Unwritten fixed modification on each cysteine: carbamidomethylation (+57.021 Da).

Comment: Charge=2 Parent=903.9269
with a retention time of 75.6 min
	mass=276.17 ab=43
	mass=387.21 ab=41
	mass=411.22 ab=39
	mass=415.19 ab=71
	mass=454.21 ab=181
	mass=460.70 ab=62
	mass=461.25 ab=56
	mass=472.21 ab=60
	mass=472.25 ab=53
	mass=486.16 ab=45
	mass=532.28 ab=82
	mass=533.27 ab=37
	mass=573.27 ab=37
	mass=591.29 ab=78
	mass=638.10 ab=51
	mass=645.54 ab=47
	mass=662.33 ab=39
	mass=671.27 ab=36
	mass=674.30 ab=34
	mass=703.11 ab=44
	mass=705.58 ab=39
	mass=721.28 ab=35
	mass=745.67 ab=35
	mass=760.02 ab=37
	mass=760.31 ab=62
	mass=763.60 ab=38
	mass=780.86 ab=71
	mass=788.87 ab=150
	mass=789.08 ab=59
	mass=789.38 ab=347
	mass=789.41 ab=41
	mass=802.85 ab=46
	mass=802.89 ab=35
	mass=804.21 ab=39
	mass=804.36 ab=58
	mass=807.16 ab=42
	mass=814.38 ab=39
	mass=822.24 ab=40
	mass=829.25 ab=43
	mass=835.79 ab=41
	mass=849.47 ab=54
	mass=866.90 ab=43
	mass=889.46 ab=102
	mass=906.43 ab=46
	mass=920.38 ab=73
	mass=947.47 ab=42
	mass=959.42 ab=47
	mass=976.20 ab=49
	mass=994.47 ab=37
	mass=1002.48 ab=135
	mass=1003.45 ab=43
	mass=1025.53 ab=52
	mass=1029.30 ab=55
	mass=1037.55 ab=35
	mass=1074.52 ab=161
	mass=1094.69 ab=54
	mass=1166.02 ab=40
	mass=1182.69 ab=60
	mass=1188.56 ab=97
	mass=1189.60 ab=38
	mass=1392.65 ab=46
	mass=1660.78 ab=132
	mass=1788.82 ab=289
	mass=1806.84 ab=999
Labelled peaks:
461.25  y3 +WQK
532.28  y4 +A
789.38  y6 +QE
804.36  b8
1806.84  parent
Proposed peptide: FGPSGFNPDVQEAWQK
Reliability: fairly high, 90%
Elemental formula: C83H115N21O25 | Theoretical neutral mass: 1805.8373 Da | Intensity explained: 30% | From protein: Beta-globin (Q98852)

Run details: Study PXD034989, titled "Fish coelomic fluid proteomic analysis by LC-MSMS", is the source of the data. Digestion enzyme: trypsin. Data acquired on timsTOF Pro.